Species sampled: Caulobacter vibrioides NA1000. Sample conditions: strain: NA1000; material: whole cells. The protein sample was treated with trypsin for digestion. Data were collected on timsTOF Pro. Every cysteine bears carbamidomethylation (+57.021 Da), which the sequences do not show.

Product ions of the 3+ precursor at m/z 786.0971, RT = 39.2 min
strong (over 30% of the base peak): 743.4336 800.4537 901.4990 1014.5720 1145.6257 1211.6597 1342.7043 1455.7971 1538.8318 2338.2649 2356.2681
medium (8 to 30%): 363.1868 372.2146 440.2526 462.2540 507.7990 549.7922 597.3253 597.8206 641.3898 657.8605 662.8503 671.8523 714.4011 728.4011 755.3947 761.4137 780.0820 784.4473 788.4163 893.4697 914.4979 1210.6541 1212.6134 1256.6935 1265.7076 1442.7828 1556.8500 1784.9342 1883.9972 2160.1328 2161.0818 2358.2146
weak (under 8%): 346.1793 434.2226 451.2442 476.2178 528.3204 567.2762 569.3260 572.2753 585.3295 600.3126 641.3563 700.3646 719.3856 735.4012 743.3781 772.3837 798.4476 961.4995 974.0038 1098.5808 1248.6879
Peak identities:
* 363.1868 = y3 +SEK
* 462.2540 = y4 +V
* 743.4336 = y7 +PAL
* 372.2146 = y7^2+
* 800.4537 = y8 +G
* 901.4990 = y9 +T
* 451.2442 = y9^2+
* 1014.5720 = y10 +L
* 507.7990 = y10^2+
* 1145.6257 = y11 +M
* 1442.7828 = y14 +PSI
* 528.3204 = b6
* 641.3898 = b7 +I
* 914.4979 = b10 +GSE
* 1098.5808 = b12 +PS
* 549.7922 = b12^2+
* 1211.6597 = b13 +I
* 1342.7043 = b14 +M
* 671.8523 = b14^2+
* 1455.7971 = b15 +L
* 728.4011 = b15^2+
* 1556.8500 = b16 +T
* 597.3253 = b13-18^2+
* 597.8206 = b13-17^2+
* 662.8503 = b14-18^2+
* 719.3856 = b15-18^2+
* 1538.8318 = b16-18
* 780.0820 = prec-18^3+
* 2356.2681 = prec
* 346.1793 = int MLT
Rank 1: IKGAASIGSEPSIMLTGPALVSEK
Probability correct: 90%
Mods: none
Theoretical neutral mass: 2355.2719 Da
Precursor mass error: -1.1 ppm
Cleavages seen: 11 of 23
Source protein: 3-ketoacyl-CoA thiolase (CCNA_00075, A0A0H3C565)
Position in protein: 284-307